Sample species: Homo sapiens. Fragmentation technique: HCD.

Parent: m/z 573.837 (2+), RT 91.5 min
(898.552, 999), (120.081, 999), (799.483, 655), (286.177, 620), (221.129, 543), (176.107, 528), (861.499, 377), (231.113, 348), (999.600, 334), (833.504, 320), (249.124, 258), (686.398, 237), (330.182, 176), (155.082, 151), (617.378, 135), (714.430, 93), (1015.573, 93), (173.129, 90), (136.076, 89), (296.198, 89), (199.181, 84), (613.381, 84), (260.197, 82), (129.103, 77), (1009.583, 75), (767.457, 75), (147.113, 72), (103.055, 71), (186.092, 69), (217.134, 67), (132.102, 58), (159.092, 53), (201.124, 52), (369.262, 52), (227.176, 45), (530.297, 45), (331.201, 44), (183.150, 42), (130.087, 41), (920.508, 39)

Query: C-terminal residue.
Leucine or isoleucine, L/I.

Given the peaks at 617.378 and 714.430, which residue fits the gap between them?
With a residue mass of 97.053, proline (P) matches the gap of 97.052.

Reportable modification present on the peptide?
None to report.

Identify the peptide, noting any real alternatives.
1. FTVIRPFPGL - secure, 99%

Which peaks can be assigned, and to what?
y1 +L (132.10), y3 +PG (286.18), y5 +PF (530.30), y6 +R (686.40), y7 +I (799.48), y8 +V (898.55), y9 +T (999.60), b2 +FT (249.12), b5 +VIR (617.38), b6 +P (714.43), b7 +F (861.50), b9 +PG (1015.57), b2-H2O (231.11), b3-H2O (330.18), a2 (221.13), a7 (833.50), internal PG (155.08), internal TV-CO (173.13), internal TV (201.12), internal VIR (369.26), F immonium (120.08)

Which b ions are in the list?
b2, b5, b6, b7 and b9.

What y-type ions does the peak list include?
y1, y3, y5, y6, y7, y8 and y9.

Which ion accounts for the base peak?
The ion y8 accounts for m/z 898.552: the last 8 residues (VIRPFPGL), charge 1+.

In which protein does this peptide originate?
General transcription factor II-I (GTF2I, P78347), residues 938 to 947.